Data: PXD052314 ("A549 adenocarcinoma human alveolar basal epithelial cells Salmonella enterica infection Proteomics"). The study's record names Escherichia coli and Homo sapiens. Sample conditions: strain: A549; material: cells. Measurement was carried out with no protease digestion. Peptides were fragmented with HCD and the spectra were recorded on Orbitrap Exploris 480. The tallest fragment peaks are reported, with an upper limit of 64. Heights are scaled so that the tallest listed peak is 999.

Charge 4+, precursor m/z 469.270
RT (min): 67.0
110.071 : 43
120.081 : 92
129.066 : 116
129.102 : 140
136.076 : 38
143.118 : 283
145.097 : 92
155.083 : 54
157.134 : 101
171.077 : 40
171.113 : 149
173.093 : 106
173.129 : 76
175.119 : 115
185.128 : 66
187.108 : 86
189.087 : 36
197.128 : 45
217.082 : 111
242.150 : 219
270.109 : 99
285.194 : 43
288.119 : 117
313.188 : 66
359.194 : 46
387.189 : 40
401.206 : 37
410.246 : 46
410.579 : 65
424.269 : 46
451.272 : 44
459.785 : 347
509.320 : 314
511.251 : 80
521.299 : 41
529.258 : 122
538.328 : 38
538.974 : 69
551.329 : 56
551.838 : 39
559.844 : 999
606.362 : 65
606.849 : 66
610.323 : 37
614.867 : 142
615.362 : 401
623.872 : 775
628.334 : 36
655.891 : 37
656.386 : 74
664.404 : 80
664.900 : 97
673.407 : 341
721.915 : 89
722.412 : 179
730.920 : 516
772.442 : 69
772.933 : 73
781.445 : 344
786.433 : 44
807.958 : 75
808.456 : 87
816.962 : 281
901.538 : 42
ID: AGLATDVQTVAQRLKFR 0.99
Modified residues: none; Theoretical neutral mass: 1873.0534 Da; Explained intensity: 88%; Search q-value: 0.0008; Protein's organism: Homo sapiens; Stretches of unproven order: A1-G2, Q12-F16
Interpreted peaks:
175.119	y1
424.269	y6(2+)
459.785	y7(2+)
509.320	y8(2+)
559.844	y9(2+)
623.872	y10(2+)
673.407	y11(2+)
730.920	y12(2+)
781.445	y13(2+)
521.299	y13(3+)
816.962	y14(2+)
129.066	b2
242.150	b3
313.188	b4
529.258	b6
628.334	b7
901.538	y7-NH3
451.272	y7-NH3(2+)
551.329	y9-NH3(2+)
614.867	y10-H2O(2+)
615.362	y10-NH3(2+)
664.404	y11-H2O(2+)
664.900	y11-NH3(2+)
721.915	y12-H2O(2+)
722.412	y12-NH3(2+)
772.442	y13-H2O(2+)
772.933	y13-NH3(2+)
807.958	y14-H2O(2+)
808.456	y14-NH3(2+)
511.251	b6-H2O
610.323	b7-H2O
285.194	a4
143.118	internal GL-CO
145.097	internal AT-CO
155.083	internal AT-H2O
157.134	internal LA-CO
171.113	internal GL
173.093	internal AT
185.128	internal LA
189.087	internal TD-CO
217.082	internal TD
270.109	internal ATD-H2O
288.119	internal ATD
387.189	internal ATDV
401.206	internal LATD
120.081	immonium F